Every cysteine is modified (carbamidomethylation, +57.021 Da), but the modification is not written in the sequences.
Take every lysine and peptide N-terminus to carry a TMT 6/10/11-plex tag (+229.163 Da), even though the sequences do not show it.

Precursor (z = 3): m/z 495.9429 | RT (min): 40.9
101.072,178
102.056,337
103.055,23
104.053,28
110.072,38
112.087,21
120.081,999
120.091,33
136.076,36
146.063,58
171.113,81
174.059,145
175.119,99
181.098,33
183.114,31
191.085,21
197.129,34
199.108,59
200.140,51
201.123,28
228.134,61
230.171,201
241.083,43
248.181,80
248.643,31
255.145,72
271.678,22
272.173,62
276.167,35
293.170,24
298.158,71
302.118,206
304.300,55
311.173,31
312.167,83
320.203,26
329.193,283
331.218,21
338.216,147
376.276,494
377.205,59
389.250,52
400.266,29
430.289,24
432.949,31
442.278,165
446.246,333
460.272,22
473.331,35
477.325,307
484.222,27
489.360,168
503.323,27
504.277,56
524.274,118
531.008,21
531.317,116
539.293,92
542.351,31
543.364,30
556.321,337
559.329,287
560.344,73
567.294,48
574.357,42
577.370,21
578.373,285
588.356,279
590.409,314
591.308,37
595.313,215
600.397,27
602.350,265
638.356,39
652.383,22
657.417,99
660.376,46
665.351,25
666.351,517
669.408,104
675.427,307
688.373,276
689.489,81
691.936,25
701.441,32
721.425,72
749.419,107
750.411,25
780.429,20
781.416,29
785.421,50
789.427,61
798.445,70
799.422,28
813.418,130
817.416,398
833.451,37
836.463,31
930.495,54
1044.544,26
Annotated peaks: y_1 at 175.12, y_2 at 272.17, y_3 at 329.19, y_4 at 442.28, y_5 at 556.32, y_6 at 669.41, y_7 at 798.45, b_1 at 331.22, b_2 at 446.25, b_3 at 559.33, b_4 at 688.37, b_5 at 817.42, b_6 at 930.50, b_7 at 1044.54, y_2-NH3 at 255.15, y_3-NH3 at 312.17, y_5-NH3 at 539.29, y_6-NH3 at 652.38, y_7-NH3 at 781.42, a_4 at 660.38, imm E at 102.06, imm R-NH3 at 112.09, tag ion at 230.17
Sequences that fit:
* TDLEELNLGPR: near certain, 99%
Modified residues: only the fixed ones
Formula: C61[13C]4H109N16[15N]O22
Calculated mass: 1484.8038 Da
Precursor error: +2.1 ppm
Matched intensity: 31%
Cleavages seen: 10 of 10
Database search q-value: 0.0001
Organism: Rattus norvegicus
Observed mass: 1484.807 Da
Residues the ladder does not order: none
Looks chimeric with: M[+15.9949]FAAFPTTK [z=3] - y_1 at 376.28, y_2 at 477.33, b_2 at 524.27, y_3 at 578.37, b_3 at 595.31, b_4 at 666.35, y_4 at 675.43, b_5 at 813.42

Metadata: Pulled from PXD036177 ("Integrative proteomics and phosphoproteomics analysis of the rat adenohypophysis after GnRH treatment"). The analysed material came from Rattus norvegicus. Sample details: material: adenohypophysis; multiplexed conditions: negative control and GnRH (gonadorelin) treated. The protease here was trypsin. Instrument: Q Exactive HF (fragmentation by HCD).